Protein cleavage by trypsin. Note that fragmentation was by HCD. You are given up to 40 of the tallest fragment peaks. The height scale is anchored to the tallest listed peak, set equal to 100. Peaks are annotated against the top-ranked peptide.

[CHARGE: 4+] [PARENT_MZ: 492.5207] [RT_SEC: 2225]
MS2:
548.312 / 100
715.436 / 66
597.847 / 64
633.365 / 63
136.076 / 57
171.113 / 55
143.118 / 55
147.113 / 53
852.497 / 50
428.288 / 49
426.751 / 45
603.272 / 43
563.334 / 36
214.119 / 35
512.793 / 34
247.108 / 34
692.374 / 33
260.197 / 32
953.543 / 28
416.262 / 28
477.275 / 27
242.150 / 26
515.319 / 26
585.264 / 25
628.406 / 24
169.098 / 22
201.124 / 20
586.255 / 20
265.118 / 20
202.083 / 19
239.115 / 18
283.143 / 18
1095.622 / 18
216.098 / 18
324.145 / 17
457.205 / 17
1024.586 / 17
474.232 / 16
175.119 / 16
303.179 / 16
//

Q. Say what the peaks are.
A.
m/z 143.12: internal VA-CO
m/z 147.11: y1
m/z 169.10: internal PA
m/z 171.11: internal VA
m/z 201.12: internal SL
m/z 202.08: internal NS
m/z 214.12: b2
m/z 216.10: internal SQ
m/z 239.12: internal TH
m/z 242.15: internal AVA
m/z 260.20: y2
m/z 283.14: b3-H2O
m/z 426.75: y8(2+)
m/z 428.29: y4
m/z 457.21: b5-H2O
m/z 477.28: y9(2+)
m/z 512.79: y10(2+)
m/z 515.32: y5
m/z 548.31: y11(2+)
m/z 585.26: b6-H2O
m/z 597.85: y12(2+)
m/z 603.27: b6
m/z 628.41: y6
m/z 633.37: y13(2+)
m/z 715.44: y7
m/z 852.50: y8
m/z 953.54: y9
m/z 1024.59: y10
m/z 1095.62: y11

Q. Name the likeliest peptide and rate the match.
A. {"VNSSSQVAVAATHSLSPALK": "firm"}

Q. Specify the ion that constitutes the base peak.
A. The signal at m/z 548.312 corresponds to y11(2+), namely the last 11 residues (AATHSLSPALK), charge 2+.

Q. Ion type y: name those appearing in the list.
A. y1, y2, y4, y5, y6, y7, y8, y9, y10, y11, y12 and y13.

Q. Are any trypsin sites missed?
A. No, none.